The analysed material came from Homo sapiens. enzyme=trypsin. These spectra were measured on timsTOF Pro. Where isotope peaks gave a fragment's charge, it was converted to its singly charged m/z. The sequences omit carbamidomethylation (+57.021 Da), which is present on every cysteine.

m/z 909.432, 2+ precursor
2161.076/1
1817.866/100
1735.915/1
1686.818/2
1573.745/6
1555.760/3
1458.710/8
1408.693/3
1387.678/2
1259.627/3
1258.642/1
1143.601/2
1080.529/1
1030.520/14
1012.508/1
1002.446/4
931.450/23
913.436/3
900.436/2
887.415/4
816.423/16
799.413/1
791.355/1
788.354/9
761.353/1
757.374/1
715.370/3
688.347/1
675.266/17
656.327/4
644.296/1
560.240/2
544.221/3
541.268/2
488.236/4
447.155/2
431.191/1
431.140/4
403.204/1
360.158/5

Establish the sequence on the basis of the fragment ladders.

A neutral mass of 1816.849 Da follows from the precursor at m/z 909.432 with charge 2+.

Starting from water plus a proton (19.018), the y series reads from the C-terminus:
y ion 488.236: +469.218 = unidentified residues
y ion 715.370: +227.134 = perhaps A + R, or L/I + N, or Q + V (order unknown)
y ion 816.423: +101.053 = T
y ion 931.450: +115.027 = maybe D
y ion 1030.520: +99.070 = V
y ion 1143.601: +113.081 = L/I
y ion 1258.642: +115.041 = D
y ion 1387.678: +129.036 = E
y ion 1458.710: +71.032 = A
y ion 1573.745: +115.035 = D
y ion 1686.818: +113.073 = L/I
What remains between the final y ion and the whole peptide (MH+)? 131.04 = M

The b series is read from the N-terminus and starts from a proton (1.007):
b ion 360.158: +359.151 = unidentified residues
b ion 431.191: +71.033 = A
b ion 560.240: +129.049 = E
b ion 675.266: +115.026 = D
b ion 788.354: +113.088 = L/I
b ion 887.415: +99.061 = V
b ion 1002.446: +115.031 = maybe D

That gives MLDAEDLV(115.031 Da)T(227.134 Da)(469.218 Da); these steps do not settle the rest. Leu and Ile weigh the same, so both are written L.

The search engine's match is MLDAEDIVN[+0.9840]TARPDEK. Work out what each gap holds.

- N[+0.9840]: calculated 115.027, observed 115.031
- AR: calculated 227.138, observed 227.134
- PDEK: calculated 469.217, observed 469.218
Peptide mass: 1816.851 Da (calculated).

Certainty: very high
Identified fragments:
488.24,y4
715.37,y6
816.42,y7
931.45,y8
1030.52,y9
1143.60,y10
1258.64,y11
1387.68,y12
1458.71,y13
1573.75,y14
1686.82,y15
360.16,b3
431.19,b4
560.24,b5
675.27,b6
788.35,b7
887.42,b8
1002.45,b9
913.44,y8-H2O
1012.51,y9-H2O
403.20,a4
900.44,precursor-H2O 2+
1817.87,precursor
431.14,internal DAED